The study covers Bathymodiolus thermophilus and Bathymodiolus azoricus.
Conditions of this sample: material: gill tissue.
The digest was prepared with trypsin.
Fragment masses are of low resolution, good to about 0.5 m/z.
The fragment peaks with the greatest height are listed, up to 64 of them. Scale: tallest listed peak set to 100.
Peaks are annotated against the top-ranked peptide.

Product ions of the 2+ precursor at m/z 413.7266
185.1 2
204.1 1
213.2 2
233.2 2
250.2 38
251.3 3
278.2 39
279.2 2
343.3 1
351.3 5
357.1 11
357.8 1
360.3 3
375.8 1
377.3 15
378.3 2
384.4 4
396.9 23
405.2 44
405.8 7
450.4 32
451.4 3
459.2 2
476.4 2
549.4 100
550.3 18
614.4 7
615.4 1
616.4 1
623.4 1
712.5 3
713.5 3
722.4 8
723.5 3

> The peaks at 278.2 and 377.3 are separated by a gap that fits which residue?
That is a gap of 99.1, so it matches valine (V) (residue mass 99.1).

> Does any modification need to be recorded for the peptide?
No, none.

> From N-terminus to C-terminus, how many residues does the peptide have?
It has 7 residues.

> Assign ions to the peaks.
250.2 a2; 278.2 b2; 351.3 y3; 357.1 y6++; 360.3 b3-NH3; 377.3 b3; 378.3 b3 M+1; 405.2 parent-H2O++; 450.4 y4; 451.4 y4 M+1; 476.4 b4; 549.4 y5; 550.3 y5 M+1; 623.4 b5; 712.5 y6

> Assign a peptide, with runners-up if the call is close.
* NYVVFGK, probability 99%

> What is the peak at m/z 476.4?
What appears at m/z 476.4 is b4, namely the first 4 residues (NYVV), charge 1+.

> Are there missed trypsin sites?
None.